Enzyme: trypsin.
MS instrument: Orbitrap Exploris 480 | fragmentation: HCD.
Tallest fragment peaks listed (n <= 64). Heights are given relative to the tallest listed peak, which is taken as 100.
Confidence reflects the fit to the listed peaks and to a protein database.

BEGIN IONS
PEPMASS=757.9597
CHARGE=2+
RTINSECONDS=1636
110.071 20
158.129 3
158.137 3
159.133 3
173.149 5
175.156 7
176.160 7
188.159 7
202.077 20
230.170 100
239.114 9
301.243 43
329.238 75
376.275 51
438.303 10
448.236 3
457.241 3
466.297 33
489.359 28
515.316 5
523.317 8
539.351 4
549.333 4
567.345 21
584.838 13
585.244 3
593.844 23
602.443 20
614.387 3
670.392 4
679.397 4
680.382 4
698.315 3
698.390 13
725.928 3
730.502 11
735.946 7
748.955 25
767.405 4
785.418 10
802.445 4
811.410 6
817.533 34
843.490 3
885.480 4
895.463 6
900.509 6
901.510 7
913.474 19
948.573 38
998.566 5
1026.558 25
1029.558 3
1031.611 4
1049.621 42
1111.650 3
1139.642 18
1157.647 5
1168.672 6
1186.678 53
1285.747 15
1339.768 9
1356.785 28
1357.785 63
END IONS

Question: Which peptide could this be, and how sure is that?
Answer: [+229.1629]-VHTMSQLLK[+229.1629]
Est. probability: 99%
Other candidates: none

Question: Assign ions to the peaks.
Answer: 110.071 imm. H, 230.170 cleaved tag, 239.114 int(HT), 301.243 a1, 329.238 b1, 376.275 y1, 438.303 a2, 448.236 b6-H2O^2+, 457.241 b6^2+, 466.297 b2, 489.359 y2, 539.351 a3, 549.333 b3-H2O, 567.345 b3, 584.838 y8-H2O^2+, 593.844 y8^2+, 602.443 y3, 670.392 a4, 698.390 b4, 730.502 y4, 748.955 prec-H2O^2+, 767.405 b5-H2O, 785.418 b5, 817.533 y5, 885.480 a6, 895.463 b6-H2O, 913.474 b6, 948.573 y6, 998.566 a7, 1026.558 b7, 1031.611 y7-H2O, 1049.621 y7, 1111.650 a8, 1139.642 b8, 1168.672 y8-H2O, 1186.678 y8

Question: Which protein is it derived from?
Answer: Protein translocase subunit SecA (secA, A0A0N0ZUG3, Chryseobacterium indologenes), residues 489 to 497; the same sequence is also encoded elsewhere (other genes: 1).